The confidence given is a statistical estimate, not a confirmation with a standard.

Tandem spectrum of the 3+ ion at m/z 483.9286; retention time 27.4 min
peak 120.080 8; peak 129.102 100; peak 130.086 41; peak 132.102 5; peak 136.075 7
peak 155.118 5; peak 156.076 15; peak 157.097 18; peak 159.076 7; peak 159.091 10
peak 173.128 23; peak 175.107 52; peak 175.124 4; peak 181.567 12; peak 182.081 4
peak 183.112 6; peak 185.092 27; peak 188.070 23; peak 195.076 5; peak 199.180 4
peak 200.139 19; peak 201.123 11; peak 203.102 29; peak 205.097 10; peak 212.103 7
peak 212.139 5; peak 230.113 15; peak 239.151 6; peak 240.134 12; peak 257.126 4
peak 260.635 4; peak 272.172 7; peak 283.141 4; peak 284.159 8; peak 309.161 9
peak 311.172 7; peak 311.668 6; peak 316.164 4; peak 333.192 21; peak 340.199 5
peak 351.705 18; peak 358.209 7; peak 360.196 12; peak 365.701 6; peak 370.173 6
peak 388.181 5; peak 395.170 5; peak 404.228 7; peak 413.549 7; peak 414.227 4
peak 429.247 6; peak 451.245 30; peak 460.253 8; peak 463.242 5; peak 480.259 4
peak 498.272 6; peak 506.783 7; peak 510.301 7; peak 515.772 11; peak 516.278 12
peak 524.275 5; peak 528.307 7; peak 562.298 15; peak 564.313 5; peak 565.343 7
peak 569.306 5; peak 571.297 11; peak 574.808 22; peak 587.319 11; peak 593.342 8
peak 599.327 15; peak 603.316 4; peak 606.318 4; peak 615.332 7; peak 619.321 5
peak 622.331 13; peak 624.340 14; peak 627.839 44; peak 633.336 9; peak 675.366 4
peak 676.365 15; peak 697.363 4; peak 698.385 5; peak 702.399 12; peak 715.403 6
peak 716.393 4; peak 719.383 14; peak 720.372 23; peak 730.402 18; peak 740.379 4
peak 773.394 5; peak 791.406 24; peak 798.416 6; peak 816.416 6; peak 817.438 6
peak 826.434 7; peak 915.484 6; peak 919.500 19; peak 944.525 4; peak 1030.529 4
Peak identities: [(205.097, "y1"), (333.192, "y2"), (404.228, "y3"), (562.298, "y5"), (633.336, "y6"), (720.372, "y7"), (791.406, "y8"), (919.500, "y9"), (460.253, "y9^2"), (574.808, "y11^2"), (624.340, "y12^2"), (203.102, "b2"), (730.402, "b7"), (817.438, "b8"), (316.164, "y2-NH3"), (773.394, "y8-H2O"), (451.245, "y9-H2O^2"), (1030.529, "y10-NH3"), (515.772, "y10-NH3^2"), (185.092, "b2-H2O"), (284.159, "b3-H2O"), (175.107, "a2"), (212.103, "internal ASA-H2O"), (230.113, "internal ASA"), (340.199, "internal TQK-H2O"), (358.209, "internal TQK"), (429.247, "internal TQKA"), (159.091, "Imm-W"), (516.278, "y10-NH3^2 13C")]
Top hit: TTVTQKASAGTAKW
Probability: 99%
Mods: none | Calculated mass: 1448.7623 Da | Precursor mass error: +1.1 ppm | Explained intensity: 37% | From protein: Superkiller complex protein 3 (SKIC3, Q6PGP7) | Location: 552-565 | Order not shown by the fragments: T4-Q5, G10-T11

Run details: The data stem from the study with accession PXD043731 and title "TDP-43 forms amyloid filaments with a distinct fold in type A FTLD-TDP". The sample under study is from Homo sapiens. Proteolysis: chymotrypsin. Data were collected with HCD fragmentation on Orbitrap Eclipse.